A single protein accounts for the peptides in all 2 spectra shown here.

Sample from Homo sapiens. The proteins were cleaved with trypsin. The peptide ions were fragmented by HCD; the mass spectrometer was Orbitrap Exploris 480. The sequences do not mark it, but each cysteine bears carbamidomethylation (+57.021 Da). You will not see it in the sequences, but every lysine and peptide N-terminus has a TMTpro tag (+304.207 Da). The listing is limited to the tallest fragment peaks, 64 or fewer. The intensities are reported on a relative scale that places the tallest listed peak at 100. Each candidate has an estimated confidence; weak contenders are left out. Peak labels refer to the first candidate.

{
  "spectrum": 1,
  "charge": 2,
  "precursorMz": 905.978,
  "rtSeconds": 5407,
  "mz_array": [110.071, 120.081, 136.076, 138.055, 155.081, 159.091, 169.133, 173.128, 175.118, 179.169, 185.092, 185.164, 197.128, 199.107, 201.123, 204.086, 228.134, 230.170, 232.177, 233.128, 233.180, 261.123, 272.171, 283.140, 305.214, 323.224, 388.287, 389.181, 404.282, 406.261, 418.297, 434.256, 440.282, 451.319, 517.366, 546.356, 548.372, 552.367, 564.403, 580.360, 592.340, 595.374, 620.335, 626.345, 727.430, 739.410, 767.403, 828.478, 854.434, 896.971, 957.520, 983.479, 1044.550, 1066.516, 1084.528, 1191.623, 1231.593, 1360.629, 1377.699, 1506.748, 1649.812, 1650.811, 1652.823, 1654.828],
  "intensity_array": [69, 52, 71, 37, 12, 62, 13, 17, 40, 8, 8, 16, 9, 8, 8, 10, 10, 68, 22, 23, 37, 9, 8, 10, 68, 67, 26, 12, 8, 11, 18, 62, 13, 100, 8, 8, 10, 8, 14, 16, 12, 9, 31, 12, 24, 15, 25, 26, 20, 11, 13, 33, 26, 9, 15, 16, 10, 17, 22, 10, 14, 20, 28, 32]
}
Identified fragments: y1 451.319, y2 580.360, y3 727.430, y4 828.478, y5 957.520, y6 1044.550, y7 1191.623, y8 1377.699, b1 434.256, b2 620.335, b3 767.403, b4 854.434, b5 983.479, b6 1084.528, b7 1231.593, b8 1360.629, b6-H2O 1066.516, a1 406.261, a2 592.340, a3 739.410, precursor-H2O 2+ 896.971, immonium F 120.081, immonium W 159.091, tag ion 305.214
Peptide candidates: {"EWFSETFQ[+0.9840]K": "very strong, 99%"}

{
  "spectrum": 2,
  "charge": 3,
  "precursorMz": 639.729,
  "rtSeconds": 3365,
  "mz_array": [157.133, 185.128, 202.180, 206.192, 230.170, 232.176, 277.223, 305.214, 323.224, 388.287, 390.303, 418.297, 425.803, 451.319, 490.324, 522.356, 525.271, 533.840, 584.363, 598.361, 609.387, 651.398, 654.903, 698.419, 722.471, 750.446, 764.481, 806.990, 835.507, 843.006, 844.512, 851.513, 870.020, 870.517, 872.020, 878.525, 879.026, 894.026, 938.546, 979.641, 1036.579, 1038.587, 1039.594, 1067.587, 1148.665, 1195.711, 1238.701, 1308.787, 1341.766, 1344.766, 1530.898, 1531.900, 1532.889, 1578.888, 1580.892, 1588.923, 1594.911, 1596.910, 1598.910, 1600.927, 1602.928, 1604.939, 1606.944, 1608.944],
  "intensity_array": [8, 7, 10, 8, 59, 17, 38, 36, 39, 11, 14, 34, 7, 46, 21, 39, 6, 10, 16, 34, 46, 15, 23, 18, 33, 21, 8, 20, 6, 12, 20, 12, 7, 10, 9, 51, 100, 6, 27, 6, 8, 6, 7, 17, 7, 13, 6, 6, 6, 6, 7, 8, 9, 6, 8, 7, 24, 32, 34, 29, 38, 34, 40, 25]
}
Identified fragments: y1 451.319, y2 522.356, y3 609.387, y4 722.471, y5 851.513, y6 938.546, y7 1067.587, y8 2+ 750.446, b1 418.297, b2 2+ 425.803, b3 979.641, b3 2+ 490.324, b4 2+ 533.840, b5 1195.711, b5 2+ 598.361, b6 1308.787, b6 2+ 654.903, b7 2+ 698.419, a1 390.303, tag ion 305.214
Peptide candidates: {"IKQ[+0.9840]SELSAK": "very strong, 99%"}

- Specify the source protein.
  Apolipoprotein C-I (APOC1, P02654).

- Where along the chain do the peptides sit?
  IKQSELSAK (55-63), EWFSETFQK (66-74).

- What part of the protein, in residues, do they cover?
  That is 18 of 83 residues, so 22%.